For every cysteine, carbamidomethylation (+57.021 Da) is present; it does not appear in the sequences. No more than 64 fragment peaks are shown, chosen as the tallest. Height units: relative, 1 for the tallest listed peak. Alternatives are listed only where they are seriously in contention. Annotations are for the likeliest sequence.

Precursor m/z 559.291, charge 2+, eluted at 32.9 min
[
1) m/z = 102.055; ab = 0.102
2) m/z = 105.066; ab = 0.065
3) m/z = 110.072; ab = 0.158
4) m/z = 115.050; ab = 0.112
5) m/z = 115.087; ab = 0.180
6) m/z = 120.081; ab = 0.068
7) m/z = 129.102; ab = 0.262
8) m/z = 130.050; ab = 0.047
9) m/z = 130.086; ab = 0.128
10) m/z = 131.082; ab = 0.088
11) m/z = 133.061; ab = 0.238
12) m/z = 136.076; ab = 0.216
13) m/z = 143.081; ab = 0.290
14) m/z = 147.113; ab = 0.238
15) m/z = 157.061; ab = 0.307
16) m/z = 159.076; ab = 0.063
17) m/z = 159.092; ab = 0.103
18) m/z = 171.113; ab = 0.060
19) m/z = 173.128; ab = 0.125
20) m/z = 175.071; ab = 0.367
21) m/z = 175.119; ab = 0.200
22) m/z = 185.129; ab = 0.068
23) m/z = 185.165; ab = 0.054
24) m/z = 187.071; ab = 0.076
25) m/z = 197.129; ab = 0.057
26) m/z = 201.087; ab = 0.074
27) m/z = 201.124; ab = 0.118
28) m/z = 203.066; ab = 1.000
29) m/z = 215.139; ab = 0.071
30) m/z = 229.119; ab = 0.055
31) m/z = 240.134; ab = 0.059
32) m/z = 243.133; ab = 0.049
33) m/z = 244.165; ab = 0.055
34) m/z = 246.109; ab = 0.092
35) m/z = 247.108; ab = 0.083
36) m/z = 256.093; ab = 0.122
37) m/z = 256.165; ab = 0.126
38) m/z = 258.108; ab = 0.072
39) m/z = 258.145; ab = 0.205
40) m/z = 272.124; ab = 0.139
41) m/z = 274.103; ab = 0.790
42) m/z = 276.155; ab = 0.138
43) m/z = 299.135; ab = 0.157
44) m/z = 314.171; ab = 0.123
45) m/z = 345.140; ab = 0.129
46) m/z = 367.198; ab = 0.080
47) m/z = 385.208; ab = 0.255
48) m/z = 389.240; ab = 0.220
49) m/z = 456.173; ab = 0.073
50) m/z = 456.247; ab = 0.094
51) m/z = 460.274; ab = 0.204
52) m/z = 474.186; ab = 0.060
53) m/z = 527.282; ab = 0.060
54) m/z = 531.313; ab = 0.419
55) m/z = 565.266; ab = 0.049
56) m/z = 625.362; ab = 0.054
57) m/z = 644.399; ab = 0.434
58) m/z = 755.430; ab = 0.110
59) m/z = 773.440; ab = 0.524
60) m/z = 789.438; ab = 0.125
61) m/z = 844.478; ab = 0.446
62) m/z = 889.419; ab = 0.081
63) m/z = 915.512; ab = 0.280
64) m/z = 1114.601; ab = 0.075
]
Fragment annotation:
| m/z | ion |
|---|---|
| 102.055 | immonium E |
| 115.087 | int AA-CO |
| 129.102 | y1-H2O |
| 130.086 | y1-NH3 |
| 143.081 | int AA |
| 147.113 | y1 |
| 159.076 | int DA-CO |
| 175.071 | a2 |
| 185.129 | int IA |
| 187.071 | int DA |
| 201.087 | int AE |
| 203.066 | b2 |
| 215.139 | int EI-CO |
| 243.133 | int EI |
| 246.109 | a3 |
| 256.093 | b3-H2O |
| 256.165 | int IAA |
| 258.108 | int DAA |
| 258.145 | y2-H2O |
| 272.124 | int AAE |
| 274.103 | b3 |
| 276.155 | y2 |
| 314.171 | int AEI |
| 345.140 | b4 |
| 385.208 | int AAEI |
| 389.240 | y3 |
| 456.173 | b5-H2O |
| 460.274 | y4 |
| 474.186 | b5 |
| 531.313 | y5 |
| 644.399 | y6 |
| 755.430 | y7-H2O |
| 773.440 | y7 |
| 844.478 | y8 |
| 915.512 | y9 |
Likeliest peptide: SDAAEIAALEK
Probability correct: 0.99
Chemical formula: C47H80N12O19
Monoisotopic mass: 1116.5663 Da
Matched intensity: 72%
Bonds covered: 9 of 10
Protein's organism: Mycobacterium tuberculosis

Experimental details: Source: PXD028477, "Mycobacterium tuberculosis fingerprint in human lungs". Organisms in this study: Homo sapiens and Mycobacterium tuberculosis H37Rv. Sample details: material: exhaled breath condensate; extract: total protein, trypsin digest. Proteins were digested with trypsin. Instrument of acquisition: Q Exactive HF-X.